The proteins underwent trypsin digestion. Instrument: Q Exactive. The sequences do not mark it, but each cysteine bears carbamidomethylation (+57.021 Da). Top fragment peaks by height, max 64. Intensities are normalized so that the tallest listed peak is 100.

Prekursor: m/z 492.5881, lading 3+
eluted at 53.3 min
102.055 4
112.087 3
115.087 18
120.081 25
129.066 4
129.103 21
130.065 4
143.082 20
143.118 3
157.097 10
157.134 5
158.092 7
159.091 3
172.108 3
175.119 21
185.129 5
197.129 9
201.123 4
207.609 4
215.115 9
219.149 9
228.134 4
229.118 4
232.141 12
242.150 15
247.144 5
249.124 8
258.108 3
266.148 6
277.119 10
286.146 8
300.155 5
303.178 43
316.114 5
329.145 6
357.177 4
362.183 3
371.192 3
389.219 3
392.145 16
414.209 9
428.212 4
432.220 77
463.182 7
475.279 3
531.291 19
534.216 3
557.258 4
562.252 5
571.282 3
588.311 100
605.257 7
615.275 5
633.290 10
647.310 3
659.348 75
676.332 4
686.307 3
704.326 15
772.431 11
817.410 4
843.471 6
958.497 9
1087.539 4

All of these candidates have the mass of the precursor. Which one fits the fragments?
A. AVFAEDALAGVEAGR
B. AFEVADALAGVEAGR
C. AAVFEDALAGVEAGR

Answer: C, AAVFEDALAGVEAGR. Matches among the b and y ions: 16 for A, 14 for B and 18 for C.

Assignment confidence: confident
Peak identities: 102.055 immonium E | 112.087 immonium R-NH3 | 115.087 a2 | 120.081 immonium F | 129.066 internal-AG | 129.103 internal-GV-CO | 143.082 b2 | 157.097 internal-GV | 157.134 internal-AL-CO | 158.092 y1-NH3 | 175.119 y1 | 185.129 internal-AL | 201.123 internal-VE-CO | 207.609 y4-H2O(2+) | 215.115 y2-NH3 | 219.149 internal-VF-CO | 228.134 internal-AGV | 229.118 internal-VE | 232.141 y2 | 242.150 b3 | 247.144 internal-VF | 249.124 internal-FE-CO | 258.108 internal-EAG | 266.148 y5(2+) | 277.119 internal-FE | 300.155 internal-DAL | 303.178 y3 | 316.114 internal-EDA | 357.177 internal-AGVE | 371.192 internal-DALA | 389.219 b4 | 392.145 internal-FED | 414.209 y4-H2O | 432.220 y4 | 463.182 internal-FEDA | 531.291 y5 | 571.282 y6-NH3 | 588.311 y6 | 615.275 b6-H2O | 633.290 b6 | 659.348 y7 | 676.332 a7 | 704.326 b7 | 772.431 y8 | 817.410 b8 | 843.471 y9 | 958.497 y10 | 1087.539 y11